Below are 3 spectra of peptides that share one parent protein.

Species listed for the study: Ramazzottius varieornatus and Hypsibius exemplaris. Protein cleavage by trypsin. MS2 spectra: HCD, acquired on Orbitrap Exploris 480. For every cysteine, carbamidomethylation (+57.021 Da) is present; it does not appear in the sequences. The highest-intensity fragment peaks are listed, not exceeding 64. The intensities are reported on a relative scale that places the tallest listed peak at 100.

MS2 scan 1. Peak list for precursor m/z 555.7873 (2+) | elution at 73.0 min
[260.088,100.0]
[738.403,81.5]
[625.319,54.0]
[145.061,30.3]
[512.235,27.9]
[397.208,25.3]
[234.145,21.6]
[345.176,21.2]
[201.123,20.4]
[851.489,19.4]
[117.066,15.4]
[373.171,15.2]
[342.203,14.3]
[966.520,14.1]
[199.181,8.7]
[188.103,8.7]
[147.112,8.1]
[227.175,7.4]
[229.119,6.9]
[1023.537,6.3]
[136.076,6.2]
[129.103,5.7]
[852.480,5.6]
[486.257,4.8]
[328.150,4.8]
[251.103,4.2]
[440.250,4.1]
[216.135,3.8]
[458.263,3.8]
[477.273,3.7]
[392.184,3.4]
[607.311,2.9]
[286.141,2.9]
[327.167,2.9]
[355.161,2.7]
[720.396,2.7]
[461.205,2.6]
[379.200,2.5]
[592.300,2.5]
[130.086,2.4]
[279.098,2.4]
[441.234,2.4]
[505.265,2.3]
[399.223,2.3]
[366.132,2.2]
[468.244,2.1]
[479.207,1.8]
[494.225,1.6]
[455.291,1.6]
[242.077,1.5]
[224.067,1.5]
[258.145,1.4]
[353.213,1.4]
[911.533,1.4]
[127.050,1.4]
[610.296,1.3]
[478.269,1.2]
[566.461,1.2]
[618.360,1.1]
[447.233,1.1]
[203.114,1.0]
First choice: SGDILLDYSK (confidence 0.99)
Peak assignments: {"147.112": "y1", "234.145": "y2", "397.208": "y3", "512.235": "y4", "625.319": "y5", "738.403": "y6", "851.489": "y7", "966.520": "y8", "1023.537": "y9", "145.061": "b2", "260.088": "b3", "373.171": "b4", "486.257": "b5", "129.103": "y1-H2O", "130.086": "y1-NH3", "216.135": "y2-H2O", "379.200": "y3-H2O", "494.225": "y4-H2O", "607.311": "y5-H2O", "720.396": "y6-H2O", "127.050": "b2-H2O", "242.077": "b3-H2O", "355.161": "b4-H2O", "468.244": "b5-H2O", "117.066": "a2", "345.176": "a4", "458.263": "a5", "199.181": "int(IL-CO)", "201.123": "int(DI-CO)", "227.175": "int(IL)", "229.119": "int(DI)", "251.103": "int(YS)", "279.098": "int(DY)", "286.141": "int(GDI)", "342.203": "int(DIL)", "366.132": "int(DYS)", "392.184": "int(LDY)", "399.223": "int(GDIL)", "505.265": "int(LLDY)", "136.076": "Y immonium"}

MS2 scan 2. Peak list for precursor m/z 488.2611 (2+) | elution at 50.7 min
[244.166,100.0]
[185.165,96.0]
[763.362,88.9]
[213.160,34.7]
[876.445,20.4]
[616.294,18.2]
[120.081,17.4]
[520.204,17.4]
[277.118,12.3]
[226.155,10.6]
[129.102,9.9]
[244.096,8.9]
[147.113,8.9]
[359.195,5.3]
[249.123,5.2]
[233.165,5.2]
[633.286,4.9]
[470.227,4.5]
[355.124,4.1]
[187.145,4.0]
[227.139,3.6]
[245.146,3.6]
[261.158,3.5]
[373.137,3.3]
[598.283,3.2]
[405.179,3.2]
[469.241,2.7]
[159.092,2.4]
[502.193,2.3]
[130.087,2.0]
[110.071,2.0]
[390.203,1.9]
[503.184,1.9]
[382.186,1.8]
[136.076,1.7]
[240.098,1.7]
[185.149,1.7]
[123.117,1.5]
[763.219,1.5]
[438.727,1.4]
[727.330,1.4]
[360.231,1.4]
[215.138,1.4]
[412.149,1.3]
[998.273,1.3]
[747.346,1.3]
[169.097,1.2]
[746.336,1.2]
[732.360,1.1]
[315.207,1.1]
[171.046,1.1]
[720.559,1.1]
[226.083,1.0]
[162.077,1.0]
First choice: VLFEQDPK (confidence 0.99)
Peak assignments: {"147.113": "y1", "244.166": "y2", "359.195": "y3", "616.294": "y5", "763.362": "y6", "382.186": "y6 2+", "876.445": "y7", "438.727": "y7 2+", "213.160": "b2", "360.231": "b3", "732.360": "b6", "129.102": "y1-H2O", "130.087": "y1-NH3", "226.155": "y2-H2O", "227.139": "y2-NH3", "469.241": "y4-H2O", "470.227": "y4-NH3", "598.283": "y5-H2O", "746.336": "y6-NH3", "185.165": "a2", "233.165": "int(LF-CO)", "249.123": "int(FE-CO)", "261.158": "int(LF)", "277.118": "int(FE)", "355.124": "int(EQD-H2O)", "373.137": "int(EQD)", "390.203": "int(LFE)", "405.179": "int(FEQ)", "520.204": "int(FEQD)", "120.081": "F immonium"}

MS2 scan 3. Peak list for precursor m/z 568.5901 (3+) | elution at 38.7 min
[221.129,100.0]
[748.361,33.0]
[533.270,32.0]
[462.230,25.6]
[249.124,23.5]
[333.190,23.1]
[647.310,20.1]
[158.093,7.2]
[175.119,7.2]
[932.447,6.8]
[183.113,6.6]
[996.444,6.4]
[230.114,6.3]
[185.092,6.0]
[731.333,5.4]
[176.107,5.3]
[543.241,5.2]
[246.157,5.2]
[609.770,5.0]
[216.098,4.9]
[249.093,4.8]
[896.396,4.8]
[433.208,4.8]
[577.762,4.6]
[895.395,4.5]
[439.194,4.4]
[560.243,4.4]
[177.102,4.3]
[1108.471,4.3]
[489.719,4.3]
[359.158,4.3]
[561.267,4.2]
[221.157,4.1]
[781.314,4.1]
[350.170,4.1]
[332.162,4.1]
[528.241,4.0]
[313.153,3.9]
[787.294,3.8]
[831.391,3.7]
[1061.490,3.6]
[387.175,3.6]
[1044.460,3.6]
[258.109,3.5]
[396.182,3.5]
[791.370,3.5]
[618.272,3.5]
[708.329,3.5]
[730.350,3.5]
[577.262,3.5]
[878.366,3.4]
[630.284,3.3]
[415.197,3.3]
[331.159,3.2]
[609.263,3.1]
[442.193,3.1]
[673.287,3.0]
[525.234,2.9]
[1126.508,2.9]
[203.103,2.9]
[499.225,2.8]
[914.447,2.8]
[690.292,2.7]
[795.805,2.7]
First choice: TFTTQETM[Oxidation]TNAESAR (confidence 0.99)
Peak assignments: {"175.119": "y1", "246.157": "y2", "333.190": "y3", "462.230": "y4", "533.270": "y5", "647.310": "y6", "748.361": "y7", "895.395": "y8", "996.444": "y9", "249.124": "b2", "350.170": "b3", "158.093": "y1-NH3", "630.284": "y6-NH3", "730.350": "y7-H2O", "731.333": "y7-NH3", "878.366": "y8-NH3", "439.194": "y8-H2O 2+", "932.447": "y9-CH4SO", "489.719": "y9-H2O 2+", "1061.490": "y10-CH4SO", "618.272": "y11-H2O 2+", "332.162": "b3-H2O", "433.208": "b4-H2O", "561.267": "b5-H2O", "221.129": "a2", "185.092": "int(TT-H2O)", "203.103": "int(TT)", "216.098": "int(TN)", "230.114": "int(TQ)", "249.093": "int(TM[Oxidation])", "258.109": "int(QE)", "313.153": "int(TTQ-H2O)", "331.159": "int(TTQ)", "359.158": "int(TQE)", "896.396": "y8 13C"}

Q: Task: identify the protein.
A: Glucose-6-phosphate isomerase (RvY_08128-1, A0A1D1VAG9, Ramazzottius varieornatus).

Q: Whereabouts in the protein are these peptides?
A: VLFEQDPK (31-38), SGDILLDYSK (52-61), TFTTQETMTNAESAR (215-229).

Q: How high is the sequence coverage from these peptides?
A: 6% coverage, from 33 of 571 residues.